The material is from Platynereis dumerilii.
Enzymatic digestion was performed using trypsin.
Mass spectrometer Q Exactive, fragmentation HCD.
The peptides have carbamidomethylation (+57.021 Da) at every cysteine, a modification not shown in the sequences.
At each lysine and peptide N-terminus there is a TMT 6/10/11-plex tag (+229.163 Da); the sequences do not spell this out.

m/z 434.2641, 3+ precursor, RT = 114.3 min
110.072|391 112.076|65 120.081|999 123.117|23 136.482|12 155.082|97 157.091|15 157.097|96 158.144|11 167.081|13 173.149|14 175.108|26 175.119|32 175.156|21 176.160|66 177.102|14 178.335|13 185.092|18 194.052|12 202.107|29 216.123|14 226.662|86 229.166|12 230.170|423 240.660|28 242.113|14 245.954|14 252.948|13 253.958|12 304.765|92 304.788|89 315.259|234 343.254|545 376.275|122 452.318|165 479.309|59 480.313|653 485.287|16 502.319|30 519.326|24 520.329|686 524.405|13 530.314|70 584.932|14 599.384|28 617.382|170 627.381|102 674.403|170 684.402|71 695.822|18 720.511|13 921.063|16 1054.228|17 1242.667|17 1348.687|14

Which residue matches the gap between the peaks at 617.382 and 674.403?
The spacing of 57.021 matches glycine (G), whose residue mass is 57.021.

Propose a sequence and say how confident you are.
1) IHFGPSGK (0.98)

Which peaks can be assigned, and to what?
H immonium: 110.072
F immonium: 120.081
internal GP: 155.082
internal PS-CO: 157.097
internal PS-H2O: 167.081
internal PS: 185.092
cleaved tag: 230.170
b2++: 240.660
internal GPS: 242.113
a1: 315.259
b1: 343.254
y1: 376.275
a2: 452.318
b2: 480.313
y3-H2O: 502.319
y3: 520.329
a3: 599.384
y4: 617.382
b3: 627.381
y5: 674.403
b4: 684.402

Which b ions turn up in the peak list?
b1, b2, b3 and b4.

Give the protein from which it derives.
Myosin (A0A023PPQ5), residues 249 to 256 (not unique: other genes encoding it, 1).

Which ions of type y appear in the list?
y1, y3, y4 and y5.